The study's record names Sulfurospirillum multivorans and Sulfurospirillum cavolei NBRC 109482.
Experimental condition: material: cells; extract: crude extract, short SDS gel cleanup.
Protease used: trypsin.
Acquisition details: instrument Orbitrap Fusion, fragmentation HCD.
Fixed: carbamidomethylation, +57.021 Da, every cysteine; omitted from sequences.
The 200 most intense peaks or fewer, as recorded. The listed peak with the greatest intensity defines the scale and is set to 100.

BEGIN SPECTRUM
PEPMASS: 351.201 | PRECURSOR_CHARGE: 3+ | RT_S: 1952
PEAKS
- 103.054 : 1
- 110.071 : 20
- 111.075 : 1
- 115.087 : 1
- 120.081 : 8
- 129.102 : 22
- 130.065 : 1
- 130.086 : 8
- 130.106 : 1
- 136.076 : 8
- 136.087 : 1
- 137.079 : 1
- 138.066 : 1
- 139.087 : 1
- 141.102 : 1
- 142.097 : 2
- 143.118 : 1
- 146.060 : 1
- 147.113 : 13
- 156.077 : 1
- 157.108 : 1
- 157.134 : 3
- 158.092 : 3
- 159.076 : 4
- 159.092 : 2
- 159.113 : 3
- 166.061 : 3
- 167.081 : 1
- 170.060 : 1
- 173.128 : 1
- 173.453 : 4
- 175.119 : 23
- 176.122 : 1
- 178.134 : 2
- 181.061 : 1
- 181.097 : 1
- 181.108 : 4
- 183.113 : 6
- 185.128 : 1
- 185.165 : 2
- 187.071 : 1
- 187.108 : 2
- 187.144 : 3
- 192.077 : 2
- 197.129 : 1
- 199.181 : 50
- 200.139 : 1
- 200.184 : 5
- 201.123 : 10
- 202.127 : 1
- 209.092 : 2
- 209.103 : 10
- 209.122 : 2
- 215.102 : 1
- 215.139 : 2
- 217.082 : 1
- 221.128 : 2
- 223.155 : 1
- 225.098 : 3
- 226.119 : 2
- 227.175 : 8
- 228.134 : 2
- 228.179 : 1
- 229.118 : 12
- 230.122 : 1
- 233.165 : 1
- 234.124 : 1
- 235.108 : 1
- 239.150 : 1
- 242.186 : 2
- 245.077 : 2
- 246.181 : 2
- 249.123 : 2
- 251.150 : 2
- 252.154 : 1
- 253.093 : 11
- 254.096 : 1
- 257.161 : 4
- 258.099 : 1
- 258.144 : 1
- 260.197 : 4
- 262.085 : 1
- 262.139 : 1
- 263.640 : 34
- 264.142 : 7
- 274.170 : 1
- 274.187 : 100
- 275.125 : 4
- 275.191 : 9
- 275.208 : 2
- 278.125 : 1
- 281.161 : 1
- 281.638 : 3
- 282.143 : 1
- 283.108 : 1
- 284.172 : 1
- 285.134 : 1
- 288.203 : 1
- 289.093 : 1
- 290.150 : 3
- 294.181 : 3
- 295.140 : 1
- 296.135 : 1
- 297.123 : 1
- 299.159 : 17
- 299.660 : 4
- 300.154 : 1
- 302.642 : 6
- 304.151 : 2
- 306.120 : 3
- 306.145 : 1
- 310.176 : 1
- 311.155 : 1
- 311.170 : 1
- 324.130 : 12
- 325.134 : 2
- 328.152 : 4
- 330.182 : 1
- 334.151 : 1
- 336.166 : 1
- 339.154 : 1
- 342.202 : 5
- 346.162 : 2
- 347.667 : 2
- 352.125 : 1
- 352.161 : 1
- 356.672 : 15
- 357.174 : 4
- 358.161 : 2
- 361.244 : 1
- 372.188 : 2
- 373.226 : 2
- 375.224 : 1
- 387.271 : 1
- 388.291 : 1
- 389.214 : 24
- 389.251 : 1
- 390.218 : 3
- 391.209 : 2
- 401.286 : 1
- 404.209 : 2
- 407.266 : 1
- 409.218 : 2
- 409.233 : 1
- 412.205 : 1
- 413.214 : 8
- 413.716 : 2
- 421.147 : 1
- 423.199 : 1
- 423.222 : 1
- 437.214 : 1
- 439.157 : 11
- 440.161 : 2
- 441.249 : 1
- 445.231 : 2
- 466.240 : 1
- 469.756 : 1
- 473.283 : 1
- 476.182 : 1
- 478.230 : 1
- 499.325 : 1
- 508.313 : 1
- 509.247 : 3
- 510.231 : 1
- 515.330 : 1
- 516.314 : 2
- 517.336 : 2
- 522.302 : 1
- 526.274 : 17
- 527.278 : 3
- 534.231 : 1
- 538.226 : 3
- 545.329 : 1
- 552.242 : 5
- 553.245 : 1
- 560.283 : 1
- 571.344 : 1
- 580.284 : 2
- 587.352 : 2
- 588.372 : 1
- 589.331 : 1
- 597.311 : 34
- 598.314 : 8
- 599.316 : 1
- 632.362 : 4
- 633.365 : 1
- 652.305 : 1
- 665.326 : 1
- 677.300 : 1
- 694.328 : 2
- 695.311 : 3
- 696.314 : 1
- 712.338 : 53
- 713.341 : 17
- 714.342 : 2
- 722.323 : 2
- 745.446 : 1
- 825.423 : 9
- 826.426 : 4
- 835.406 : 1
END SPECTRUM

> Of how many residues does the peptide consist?
It contains 9 residues.

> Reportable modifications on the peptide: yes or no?
No, none to report.

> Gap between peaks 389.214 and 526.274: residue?
The distance between the peaks is 137.060, which fits the residue mass of histidine (H), 137.059.

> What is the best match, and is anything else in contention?
ILLDAHDVR
Estimated confidence: firm

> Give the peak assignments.
mz,ion
110.071,immonium H
111.075,immonium H 13C
157.108,y1-H2O
158.092,y1-NH3
159.076,int(DA-CO)
175.119,y1
176.122,y1 13C
181.108,int(AH-CO)
187.071,int(DA)
187.108,int(DV-CO)
199.181,a2
200.184,a2 13C
201.123,int(LD-CO)
202.127,int(LD-CO) 13C
209.103,int(AH)
215.102,int(DV)
225.098,int(HD-CO)
227.175,b2
228.179,b2 13C
229.118,int(LD)
230.122,int(LD) 13C
253.093,int(HD)
254.096,int(HD) 13C
257.161,y2-NH3
263.640,y4++
264.142,y4++ 13C
274.187,y2
275.191,y2 13C
290.150,y5-H2O++
299.159,y5++
299.660,y5++ 13C
300.154,int(LDA)
324.130,int(DAH)
325.134,int(DAH) 13C
342.202,int(LLD)
347.667,y6-H2O++
352.161,int(HDV)
356.672,y6++
357.174,y6++ 13C
372.188,y3-NH3
389.214,y3
390.218,y3 13C
404.209,y7-H2O++
413.214,y7++
413.716,y7++ 13C
423.199,int(AHDV)
437.214,int(LDAH)
439.157,int(DAHD)
440.161,int(DAHD) 13C
469.756,y8++
508.313,b5-H2O
509.247,y4-NH3
526.274,y4
527.278,y4 13C
580.284,y5-NH3
597.311,y5
598.314,y5 13C
599.316,y5 13C2
694.328,y6-H2O
695.311,y6-NH3
696.314,y6-NH3 13C
712.338,y6
713.341,y6 13C
714.342,y6 13C2
825.423,y7
826.426,y7 13C

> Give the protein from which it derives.
ABC transporter, ATP-binding protein (SMUL_1355, A0AA86AL48, Sulfurospirillum multivorans), residues 281 to 289.

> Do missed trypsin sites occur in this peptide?
No, none.